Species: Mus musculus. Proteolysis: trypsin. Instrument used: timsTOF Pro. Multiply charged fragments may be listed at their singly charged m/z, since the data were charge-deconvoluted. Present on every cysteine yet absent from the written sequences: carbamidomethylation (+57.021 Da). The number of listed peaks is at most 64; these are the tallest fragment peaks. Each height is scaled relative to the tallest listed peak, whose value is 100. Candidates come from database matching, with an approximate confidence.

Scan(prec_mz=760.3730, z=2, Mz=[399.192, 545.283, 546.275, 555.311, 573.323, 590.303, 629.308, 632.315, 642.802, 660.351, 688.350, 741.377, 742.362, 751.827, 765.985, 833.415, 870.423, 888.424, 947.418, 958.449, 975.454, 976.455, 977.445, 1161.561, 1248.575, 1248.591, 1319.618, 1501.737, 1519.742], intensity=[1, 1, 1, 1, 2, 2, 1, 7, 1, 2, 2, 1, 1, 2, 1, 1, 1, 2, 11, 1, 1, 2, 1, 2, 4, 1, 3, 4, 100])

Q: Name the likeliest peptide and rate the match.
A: SLASK[hydroxyisobutyryl]DAESPSWR (high)

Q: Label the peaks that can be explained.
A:
mz,ion
545.283,y4
555.311,b5-H2O
573.323,b5
632.315,y5
660.351,a6
688.350,b6
741.377,b7-H2O
742.362,b7-NH3
870.423,b8-H2O
888.424,b8
947.418,y8
958.449,b9-NH3
975.454,b9
1161.561,y9
1248.591,y10
1319.618,y11
1519.742,prec

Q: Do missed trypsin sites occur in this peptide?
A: Missed sites: 0.

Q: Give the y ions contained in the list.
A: y4, y5, y8, y9, y10 and y11.

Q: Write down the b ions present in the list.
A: b5, b6, b8 and b9.